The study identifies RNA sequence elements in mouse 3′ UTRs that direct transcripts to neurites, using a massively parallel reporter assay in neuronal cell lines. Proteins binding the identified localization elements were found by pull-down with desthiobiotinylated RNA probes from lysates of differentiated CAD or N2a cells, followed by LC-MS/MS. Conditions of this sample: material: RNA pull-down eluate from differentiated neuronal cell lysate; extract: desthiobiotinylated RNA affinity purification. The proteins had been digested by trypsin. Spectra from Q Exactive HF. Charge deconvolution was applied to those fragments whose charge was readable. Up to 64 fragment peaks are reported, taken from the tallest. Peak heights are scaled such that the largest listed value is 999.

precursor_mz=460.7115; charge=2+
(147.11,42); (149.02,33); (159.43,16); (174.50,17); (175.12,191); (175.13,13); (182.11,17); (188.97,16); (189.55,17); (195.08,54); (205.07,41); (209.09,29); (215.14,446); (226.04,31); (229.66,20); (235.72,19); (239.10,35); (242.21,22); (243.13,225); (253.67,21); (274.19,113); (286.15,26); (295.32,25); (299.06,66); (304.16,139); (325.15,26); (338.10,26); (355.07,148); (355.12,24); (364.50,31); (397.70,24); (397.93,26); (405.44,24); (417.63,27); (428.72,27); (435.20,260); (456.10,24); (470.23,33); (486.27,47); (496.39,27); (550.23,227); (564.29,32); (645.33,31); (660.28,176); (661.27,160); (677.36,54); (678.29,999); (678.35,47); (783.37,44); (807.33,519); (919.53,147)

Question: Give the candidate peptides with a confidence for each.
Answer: {"LEQDMER": 0.99}

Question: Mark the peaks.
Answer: y1 at 175.12 | y2 at 304.16 | y3 at 435.20 | y4 at 550.23 | y5 at 678.29 | y6 at 807.33 | b2 at 243.13 | y2-H2O at 286.15 | y5-H2O at 660.28 | y5-NH3 at 661.27 | a2 at 215.14

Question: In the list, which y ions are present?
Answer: y1, y2, y3, y4, y5 and y6.

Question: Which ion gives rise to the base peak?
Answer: Ion y5 is the peak at m/z 678.29: the last 5 residues (QDMER), charge 1+.

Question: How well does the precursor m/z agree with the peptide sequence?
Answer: From the calculated m/z, 460.7107, an error of +1.6 ppm follows.